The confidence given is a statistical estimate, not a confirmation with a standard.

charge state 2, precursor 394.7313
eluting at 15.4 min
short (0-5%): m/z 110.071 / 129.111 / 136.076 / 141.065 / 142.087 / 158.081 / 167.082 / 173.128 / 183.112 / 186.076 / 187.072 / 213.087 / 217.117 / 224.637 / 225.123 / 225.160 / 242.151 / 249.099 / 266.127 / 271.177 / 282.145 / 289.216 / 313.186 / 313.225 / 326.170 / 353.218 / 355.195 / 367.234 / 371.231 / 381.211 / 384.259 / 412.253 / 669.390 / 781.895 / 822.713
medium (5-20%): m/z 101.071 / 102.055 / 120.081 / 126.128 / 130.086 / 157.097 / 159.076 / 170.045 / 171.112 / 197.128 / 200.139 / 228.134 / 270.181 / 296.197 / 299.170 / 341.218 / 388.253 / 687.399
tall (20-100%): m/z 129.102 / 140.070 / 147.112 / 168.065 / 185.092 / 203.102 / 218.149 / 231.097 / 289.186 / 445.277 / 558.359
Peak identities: 147.11 y1 +K | 218.15 y2 +A | 289.19 y3 +A | 388.25 y4 +V | 445.28 y5 +G | 558.36 y6 +L | 687.40 y7 +E | 231.10 b2 +TE | 129.10 y1-H2O | 130.09 y1-NH3 | 200.14 y2-H2O | 271.18 y3-H2O | 371.23 y4-NH3 | 669.39 y7-H2O | 213.09 b2-H2O | 326.17 b3-H2O | 203.10 a2 | 157.10 int GV | 171.11 int LG | 228.13 int GVA | 242.15 int VAA | 270.18 int LGV | 299.17 int GVAA | 341.22 int LGVA | 102.06 Imm-E
Top hit: TELGVAAK
Probability correct: 99%
Modified residues: none; Molecular formula: C34H61N9O12; Calculated monoisotopic mass: 787.4440 Da; Precursor mass error: +5.2 ppm; Explained intensity: 67%; Bonds covered: 7 of 7; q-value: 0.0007; From protein: Adenylate kinase (ADK1, A0AAV5QXF8); Precursor neutral mass: 787.448 Da

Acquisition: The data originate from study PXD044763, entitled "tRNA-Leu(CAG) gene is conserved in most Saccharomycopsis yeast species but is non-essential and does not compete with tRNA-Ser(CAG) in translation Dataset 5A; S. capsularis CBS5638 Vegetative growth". The material is from Saccharomycopsis capsularis. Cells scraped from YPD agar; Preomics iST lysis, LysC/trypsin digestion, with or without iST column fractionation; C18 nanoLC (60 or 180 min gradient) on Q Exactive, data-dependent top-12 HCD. The digestion used trypsin. The instrument was Q Exactive, and the fragmentation method was HCD.